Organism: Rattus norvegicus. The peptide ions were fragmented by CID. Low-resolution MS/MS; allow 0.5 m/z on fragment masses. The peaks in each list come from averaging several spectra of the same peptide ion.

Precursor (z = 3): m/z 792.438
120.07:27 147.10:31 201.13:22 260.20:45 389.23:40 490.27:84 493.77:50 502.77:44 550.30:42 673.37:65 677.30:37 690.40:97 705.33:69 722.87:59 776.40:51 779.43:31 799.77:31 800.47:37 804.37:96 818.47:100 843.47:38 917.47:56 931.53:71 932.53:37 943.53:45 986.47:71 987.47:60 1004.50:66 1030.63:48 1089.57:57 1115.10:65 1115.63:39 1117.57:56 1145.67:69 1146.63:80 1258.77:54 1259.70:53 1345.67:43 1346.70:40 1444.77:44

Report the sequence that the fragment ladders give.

The precursor at m/z 792.438 with charge 3+ has a neutral mass of 2374.292 Da.

y-ion ladder, read starting at the C-terminus, from H2O plus a proton (19.018):
y1 147.10: +128.08 = K/Q
y2 260.20: +113.10 = L/I
y3 389.23: +129.03 = E
y4 490.27: +101.04 = T
y6 690.40: +200.13 = possibly A + E, or C + P, or L/I + S, or T + V
y7 818.47: +128.07 = K/Q
y8 931.53: +113.06 = L/I
y9 1030.63: +99.10 = V
y10 1145.67: +115.04 = D
y11 1258.77: +113.10 = L/I
Last y ion to whole peptide (MH+): 1116.53 = a gap, not read here

The b ladder begins at 1.007 (a proton) and is read from the N-terminus:
b? 705.33: +704.32 = a gap, not read here
b? 804.37: +99.04 = V
b? 917.47: +113.10 = L/I
b? 1004.50: +87.03 = S
b? 1117.57: +113.07 = L/I
b? 1345.67: +228.10 = possibly D + L/I, or E + V, or M + P, or N + N
b? 1444.77: +99.10 = V

Result: [704.32]VLSLLDVL(K/Q)[200.13]TEL(K/Q), incomplete where a mass is shown. I and L are not distinguished.

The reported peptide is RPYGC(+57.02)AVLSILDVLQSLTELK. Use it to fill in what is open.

- RPYGC(+57.02)A: calculated 704.306, observed 704.32
- SL: calculated 200.116, observed 200.13
Total: 2374.293 Da calculated, 2374.292 Da from the precursor.

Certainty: 0.99
Annotation: 147.10 is y1 | 260.20 is y2 | 389.23 is y3 | 490.27 is y4 | 502.77 is b9^2+ | 673.37 is b12^2+ | 690.40 is y6 | 705.33 is b6 | 722.87 is b13^2+ | 779.43 is b14^2+ | 804.37 is b7 | 818.47 is y7 | 843.47 is b15^2+ | 917.47 is b8 | 931.53 is y8 | 932.53 is y8 13C | 943.53 is b17^2+ | 986.47 is b9-H2O | 1004.50 is b9 | 1030.63 is y9 | 1115.10 is b20^2+ | 1117.57 is b10 | 1145.67 is y10 | 1258.77 is y11 | 1259.70 is y11 13C | 1345.67 is b12 | 1346.70 is b12 13C | 1444.77 is b13